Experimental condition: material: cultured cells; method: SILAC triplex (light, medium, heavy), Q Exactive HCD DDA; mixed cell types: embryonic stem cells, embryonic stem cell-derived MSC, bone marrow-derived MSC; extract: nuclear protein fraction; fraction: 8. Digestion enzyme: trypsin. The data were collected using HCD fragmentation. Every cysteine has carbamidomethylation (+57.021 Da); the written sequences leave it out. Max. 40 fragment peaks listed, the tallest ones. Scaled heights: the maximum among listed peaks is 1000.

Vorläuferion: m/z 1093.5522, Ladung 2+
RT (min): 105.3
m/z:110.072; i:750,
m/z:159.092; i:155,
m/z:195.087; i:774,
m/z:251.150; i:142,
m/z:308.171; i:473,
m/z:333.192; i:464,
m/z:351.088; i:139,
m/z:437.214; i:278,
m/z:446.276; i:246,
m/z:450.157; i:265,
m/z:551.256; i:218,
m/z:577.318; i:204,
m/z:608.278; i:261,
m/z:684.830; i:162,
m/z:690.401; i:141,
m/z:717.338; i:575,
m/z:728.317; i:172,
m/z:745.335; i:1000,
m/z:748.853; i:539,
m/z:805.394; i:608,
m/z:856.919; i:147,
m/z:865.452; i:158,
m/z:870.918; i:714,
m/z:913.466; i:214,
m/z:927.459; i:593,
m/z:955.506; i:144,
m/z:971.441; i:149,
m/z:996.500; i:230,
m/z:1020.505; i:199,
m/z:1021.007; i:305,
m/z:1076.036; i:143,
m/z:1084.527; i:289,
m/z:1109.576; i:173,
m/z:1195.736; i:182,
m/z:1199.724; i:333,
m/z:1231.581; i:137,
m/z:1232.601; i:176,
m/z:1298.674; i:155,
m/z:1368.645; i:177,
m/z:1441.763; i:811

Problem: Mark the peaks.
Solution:
333.192  y2
446.276  y3
577.318  y4
690.401  y5
955.506  y7
1441.763  y11
996.500  y16^2
195.087  b2
308.171  b3
437.214  b4
551.256  b5
608.278  b6
745.335  b7
971.441  b9
1084.527  b10
1231.581  b11
1368.645  b12
684.830  b12^2
748.853  b13^2
805.394  b14^2
870.918  b15^2
927.459  b16^2
1020.505  b17^2
728.317  b7-NH3
717.338  a7
251.150  internal-HL
110.072  H immonium
159.092  W immonium
1021.007  b17^2 13C

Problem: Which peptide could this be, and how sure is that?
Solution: GHLENGHPELFHQLMLWK
ID confidence: high, 99%

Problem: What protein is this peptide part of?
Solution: Gem-associated protein 5 (GEMIN5, Q8TEQ6), residues 912 to 929.